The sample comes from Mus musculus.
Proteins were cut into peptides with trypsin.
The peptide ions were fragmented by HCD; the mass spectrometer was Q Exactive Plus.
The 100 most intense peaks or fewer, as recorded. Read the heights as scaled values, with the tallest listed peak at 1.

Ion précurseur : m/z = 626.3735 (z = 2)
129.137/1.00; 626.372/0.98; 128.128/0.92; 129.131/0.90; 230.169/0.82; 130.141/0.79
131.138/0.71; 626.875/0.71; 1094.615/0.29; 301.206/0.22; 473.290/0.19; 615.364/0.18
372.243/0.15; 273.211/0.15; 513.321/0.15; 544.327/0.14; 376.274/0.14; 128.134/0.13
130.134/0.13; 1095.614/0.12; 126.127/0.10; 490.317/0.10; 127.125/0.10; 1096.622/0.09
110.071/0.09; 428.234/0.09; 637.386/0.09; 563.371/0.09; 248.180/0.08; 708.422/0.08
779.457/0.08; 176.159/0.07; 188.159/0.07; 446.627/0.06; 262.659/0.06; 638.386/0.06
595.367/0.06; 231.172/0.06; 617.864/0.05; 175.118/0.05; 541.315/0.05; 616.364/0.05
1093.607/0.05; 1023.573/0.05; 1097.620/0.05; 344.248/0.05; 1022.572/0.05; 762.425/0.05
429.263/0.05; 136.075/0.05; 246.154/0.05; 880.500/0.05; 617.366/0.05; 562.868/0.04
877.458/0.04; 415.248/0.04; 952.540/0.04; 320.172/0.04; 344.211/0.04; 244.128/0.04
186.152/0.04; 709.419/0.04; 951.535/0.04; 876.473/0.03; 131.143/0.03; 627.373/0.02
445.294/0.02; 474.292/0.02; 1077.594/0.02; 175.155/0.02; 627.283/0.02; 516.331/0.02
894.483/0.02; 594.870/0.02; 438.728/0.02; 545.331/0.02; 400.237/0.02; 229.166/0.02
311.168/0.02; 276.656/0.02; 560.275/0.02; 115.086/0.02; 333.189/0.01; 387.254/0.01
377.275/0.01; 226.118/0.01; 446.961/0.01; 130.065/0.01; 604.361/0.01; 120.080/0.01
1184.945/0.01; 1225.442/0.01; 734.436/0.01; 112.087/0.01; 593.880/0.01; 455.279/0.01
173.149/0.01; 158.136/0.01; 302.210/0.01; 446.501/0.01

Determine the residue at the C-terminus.
Lysine, i.e. K.

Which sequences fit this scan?
[TMT6plex]-AATAAFNK[TMT6plex] (confidence 99%)

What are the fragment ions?
120.08,immonium F
126.13,tag reporter
127.13,tag reporter
128.13,tag reporter
128.13,tag reporter
129.13,tag reporter
129.14,tag reporter
130.13,tag reporter
130.14,tag reporter
131.14,tag reporter
131.14,tag reporter
226.12,internal ATA-H2O
230.17,intact tag
231.17,intact tag 13C
244.13,internal ATA
273.21,a1
301.21,b1
302.21,b1 13C
344.25,a2
372.24,b2
376.27,y1
377.28,y1 13C
445.29,a3
455.28,b3-H2O
473.29,b3
474.29,b3 13C
490.32,y2
516.33,a4
544.33,b4
545.33,b4 13C
615.36,b5
616.36,b5 13C
617.86,p-NH3^2
626.37,p^2
626.88,p^2 13C
627.37,p^2 13C2
637.39,y3
638.39,y3 13C
708.42,y4
709.42,y4 13C
734.44,a6
762.43,b6
779.46,y5
876.47,b7
880.50,y6
951.54,y7
952.54,y7 13C

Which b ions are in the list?
b1, b2, b3, b4, b5, b6 and b7.

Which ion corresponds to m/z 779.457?
The identity of the m/z 779.457 peak is y5: the last 5 residues (AAFNK), charge 1+.